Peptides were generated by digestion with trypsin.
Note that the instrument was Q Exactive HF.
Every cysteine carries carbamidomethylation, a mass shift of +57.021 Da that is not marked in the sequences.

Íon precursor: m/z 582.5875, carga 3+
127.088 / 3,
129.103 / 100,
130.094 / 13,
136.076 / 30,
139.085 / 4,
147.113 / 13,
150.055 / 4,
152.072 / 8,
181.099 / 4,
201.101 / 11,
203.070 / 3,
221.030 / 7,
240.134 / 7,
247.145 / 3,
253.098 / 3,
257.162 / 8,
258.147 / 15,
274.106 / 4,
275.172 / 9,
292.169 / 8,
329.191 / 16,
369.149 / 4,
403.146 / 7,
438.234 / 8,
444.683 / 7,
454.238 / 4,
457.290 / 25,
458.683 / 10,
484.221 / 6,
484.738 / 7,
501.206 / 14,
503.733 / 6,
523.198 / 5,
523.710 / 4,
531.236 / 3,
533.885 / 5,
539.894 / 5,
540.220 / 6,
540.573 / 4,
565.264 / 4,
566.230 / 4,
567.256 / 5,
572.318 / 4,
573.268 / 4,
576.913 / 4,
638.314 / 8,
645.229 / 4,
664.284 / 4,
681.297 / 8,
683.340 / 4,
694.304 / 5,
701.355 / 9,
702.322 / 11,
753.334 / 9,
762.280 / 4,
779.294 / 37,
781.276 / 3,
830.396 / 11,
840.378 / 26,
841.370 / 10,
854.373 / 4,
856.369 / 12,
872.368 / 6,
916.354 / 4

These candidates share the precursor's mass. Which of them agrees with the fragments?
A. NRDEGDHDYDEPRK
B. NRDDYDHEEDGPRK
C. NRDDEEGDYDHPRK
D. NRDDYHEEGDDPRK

The answer is B.

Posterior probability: 99%
Peaks accounted for: [(129.103, "y1-H2O"), (136.076, "imm Y"), (147.113, "y1"), (369.149, "b3-NH3"), (457.290, "y4"), (458.683, "b7++"), (501.206, "b4"), (523.198, "b8++"), (572.318, "y5"), (576.913, "prec-NH3+++"), (645.229, "b10++"), (683.340, "y6-H2O"), (701.355, "y6"), (762.280, "b6-NH3"), (779.294, "b6"), (830.396, "y7"), (916.354, "b7")]